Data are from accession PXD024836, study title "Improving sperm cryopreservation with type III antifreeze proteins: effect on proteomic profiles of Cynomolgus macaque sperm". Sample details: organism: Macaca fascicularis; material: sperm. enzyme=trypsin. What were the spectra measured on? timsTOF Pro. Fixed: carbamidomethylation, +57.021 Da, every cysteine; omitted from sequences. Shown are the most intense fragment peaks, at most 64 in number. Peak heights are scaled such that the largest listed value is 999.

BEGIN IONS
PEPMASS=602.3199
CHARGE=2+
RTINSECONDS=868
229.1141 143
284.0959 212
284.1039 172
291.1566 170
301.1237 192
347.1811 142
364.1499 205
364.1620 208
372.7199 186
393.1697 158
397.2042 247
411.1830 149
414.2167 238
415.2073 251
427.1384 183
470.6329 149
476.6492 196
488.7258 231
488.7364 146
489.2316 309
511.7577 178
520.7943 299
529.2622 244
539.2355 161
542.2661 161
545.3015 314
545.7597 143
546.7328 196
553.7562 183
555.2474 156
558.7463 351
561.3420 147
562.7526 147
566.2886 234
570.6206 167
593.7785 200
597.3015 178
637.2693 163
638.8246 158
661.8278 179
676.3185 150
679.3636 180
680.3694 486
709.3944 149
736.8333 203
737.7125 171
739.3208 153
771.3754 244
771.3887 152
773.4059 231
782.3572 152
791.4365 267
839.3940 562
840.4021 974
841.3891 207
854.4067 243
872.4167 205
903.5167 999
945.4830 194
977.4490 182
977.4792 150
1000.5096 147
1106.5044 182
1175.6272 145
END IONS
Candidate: YHLTQQTKGK - firm
Backbone bonds with an ion: 8 of 9
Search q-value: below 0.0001
Precursor neutral mass: 1202.625 Da
Cleavage: one end was not made by the enzyme
Order taken from the database: T4-Q5
Peak annotations:
  561.34 y5
  903.52 y8 +LTQ
  520.79 y9++ +H
  301.12 b2 +YH
  414.22 b3 +L
  771.38 b6 +TQQ
  872.42 b7 +T
  1000.51 b8 +K
  529.26 b9++ +G
  773.41 y7-NH3
  854.41 b7-H2O